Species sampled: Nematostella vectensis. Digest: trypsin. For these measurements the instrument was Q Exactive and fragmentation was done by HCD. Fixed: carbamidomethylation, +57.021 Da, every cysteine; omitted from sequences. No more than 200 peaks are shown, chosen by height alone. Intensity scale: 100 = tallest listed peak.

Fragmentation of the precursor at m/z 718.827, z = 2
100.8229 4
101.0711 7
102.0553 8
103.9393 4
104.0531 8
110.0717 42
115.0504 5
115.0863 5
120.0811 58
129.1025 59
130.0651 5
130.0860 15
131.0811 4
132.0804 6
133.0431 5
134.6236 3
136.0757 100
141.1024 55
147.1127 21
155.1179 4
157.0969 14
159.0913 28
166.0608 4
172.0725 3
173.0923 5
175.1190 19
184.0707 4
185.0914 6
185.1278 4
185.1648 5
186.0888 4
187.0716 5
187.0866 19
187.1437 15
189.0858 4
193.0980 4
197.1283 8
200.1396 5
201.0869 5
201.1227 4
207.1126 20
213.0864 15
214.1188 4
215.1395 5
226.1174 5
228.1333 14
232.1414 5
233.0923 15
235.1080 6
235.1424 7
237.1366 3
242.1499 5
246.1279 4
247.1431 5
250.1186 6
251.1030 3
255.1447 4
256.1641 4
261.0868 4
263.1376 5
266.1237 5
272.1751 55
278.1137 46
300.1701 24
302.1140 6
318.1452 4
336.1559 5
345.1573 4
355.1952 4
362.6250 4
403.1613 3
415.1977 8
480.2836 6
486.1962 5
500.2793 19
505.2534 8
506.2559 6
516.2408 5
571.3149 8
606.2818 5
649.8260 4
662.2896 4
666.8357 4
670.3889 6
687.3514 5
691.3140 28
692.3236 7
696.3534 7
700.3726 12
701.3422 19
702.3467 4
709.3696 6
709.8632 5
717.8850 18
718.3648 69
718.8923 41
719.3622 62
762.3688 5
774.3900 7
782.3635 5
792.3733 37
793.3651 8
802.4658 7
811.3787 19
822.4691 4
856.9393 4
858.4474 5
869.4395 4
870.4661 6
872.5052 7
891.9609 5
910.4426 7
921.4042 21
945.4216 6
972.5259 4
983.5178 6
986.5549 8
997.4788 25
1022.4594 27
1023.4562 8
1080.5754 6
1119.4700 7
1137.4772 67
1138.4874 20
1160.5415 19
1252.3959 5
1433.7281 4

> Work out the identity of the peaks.
175.1190  y1 +R
232.1414  y2 +G
505.2534  y4 +CL
691.3140  y6 +GE
792.3733  y7 +T
921.4042  y8 +E
1022.4594  y9 +T
1137.4772  y10 +D
662.2896  y11^2 +W
300.1701  b2 +LW
415.1977  b3 +D
516.2408  b4 +T
1119.4700  y10-H2O
272.1751  a2
403.1613  internal WDT
102.0553  imm E
133.0431  imm C(cam)
159.0913  imm W
506.2559  y4 13C
692.3236  y6 13C
1023.4562  y9 13C
1138.4874  y10 13C

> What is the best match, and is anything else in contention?
LWDTETGECLGR (confidence 99%)

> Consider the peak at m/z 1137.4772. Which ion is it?
m/z 1137.4772 is labelled y10, which refers to the last 10 residues (DTETGECLGR), charge 1+.

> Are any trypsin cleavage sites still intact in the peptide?
None.